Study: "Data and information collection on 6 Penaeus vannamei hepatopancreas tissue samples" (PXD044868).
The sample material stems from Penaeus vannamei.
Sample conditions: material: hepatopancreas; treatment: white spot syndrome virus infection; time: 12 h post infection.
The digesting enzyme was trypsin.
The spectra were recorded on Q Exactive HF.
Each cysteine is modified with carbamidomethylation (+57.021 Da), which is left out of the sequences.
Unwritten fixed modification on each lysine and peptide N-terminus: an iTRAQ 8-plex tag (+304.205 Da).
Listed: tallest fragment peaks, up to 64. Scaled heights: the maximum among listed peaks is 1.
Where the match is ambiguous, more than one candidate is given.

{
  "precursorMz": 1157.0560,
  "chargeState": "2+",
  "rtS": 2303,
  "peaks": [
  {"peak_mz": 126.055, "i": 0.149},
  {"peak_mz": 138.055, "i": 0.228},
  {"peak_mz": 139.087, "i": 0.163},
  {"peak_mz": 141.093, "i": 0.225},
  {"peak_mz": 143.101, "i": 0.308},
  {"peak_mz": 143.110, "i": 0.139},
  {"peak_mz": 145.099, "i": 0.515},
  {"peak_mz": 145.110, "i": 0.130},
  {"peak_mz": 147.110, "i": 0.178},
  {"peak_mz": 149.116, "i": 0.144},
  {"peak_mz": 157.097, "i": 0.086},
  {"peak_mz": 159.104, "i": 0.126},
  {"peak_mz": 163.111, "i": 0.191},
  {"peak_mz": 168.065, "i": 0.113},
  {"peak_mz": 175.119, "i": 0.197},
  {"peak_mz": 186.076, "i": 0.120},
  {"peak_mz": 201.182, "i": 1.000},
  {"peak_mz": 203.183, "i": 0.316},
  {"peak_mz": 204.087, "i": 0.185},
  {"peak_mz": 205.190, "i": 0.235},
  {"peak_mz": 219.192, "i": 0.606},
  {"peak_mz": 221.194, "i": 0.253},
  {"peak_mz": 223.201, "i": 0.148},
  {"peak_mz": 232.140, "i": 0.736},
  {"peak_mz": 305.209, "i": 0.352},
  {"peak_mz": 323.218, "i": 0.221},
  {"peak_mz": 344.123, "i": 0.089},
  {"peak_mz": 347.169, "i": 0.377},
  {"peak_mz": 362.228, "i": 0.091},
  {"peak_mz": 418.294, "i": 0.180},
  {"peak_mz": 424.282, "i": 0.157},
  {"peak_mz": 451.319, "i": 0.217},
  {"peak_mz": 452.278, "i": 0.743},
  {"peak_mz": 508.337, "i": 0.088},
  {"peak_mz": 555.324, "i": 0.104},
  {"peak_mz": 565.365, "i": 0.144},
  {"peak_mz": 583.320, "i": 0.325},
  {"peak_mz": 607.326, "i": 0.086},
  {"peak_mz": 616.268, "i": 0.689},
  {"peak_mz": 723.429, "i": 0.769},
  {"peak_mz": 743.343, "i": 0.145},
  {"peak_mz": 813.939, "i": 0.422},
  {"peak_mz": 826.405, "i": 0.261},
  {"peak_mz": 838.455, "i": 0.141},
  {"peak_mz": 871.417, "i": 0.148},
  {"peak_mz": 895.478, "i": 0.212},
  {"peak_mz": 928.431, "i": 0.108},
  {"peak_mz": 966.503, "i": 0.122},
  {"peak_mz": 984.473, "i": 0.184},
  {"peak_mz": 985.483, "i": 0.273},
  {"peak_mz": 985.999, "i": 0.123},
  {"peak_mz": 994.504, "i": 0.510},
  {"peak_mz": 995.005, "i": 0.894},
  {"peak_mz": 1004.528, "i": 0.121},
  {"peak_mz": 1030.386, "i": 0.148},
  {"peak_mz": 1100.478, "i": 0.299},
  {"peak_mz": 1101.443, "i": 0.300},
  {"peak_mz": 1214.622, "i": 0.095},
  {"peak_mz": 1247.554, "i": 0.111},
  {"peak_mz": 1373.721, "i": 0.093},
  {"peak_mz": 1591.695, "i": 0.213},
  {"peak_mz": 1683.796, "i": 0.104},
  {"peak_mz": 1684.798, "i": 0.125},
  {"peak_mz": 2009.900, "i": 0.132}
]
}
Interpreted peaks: 451.319 = y1, 508.337 = y2, 565.365 = y3, 723.429 = y5, 607.326 = y10^2, 452.278 = b1, 583.320 = b2, 743.343 = b3, 871.417 = b4, 928.431 = b5, 1100.478 = b7, 1247.554 = b8, 424.282 = a1, 555.324 = a2
Call: FMCQGGDFTAGNGTGGK
Confidence: 99%
Mods: only the fixed ones
Elemental formula: C84[13C]14H153N27[15N]2O31S2
Calculated mass: 2312.1139 Da
Error: -7.1 ppm
Matched intensity: 21%
Bond coverage: 11 of 16
Stretches of unproven order: G6-D7, T9-N12, G13-T14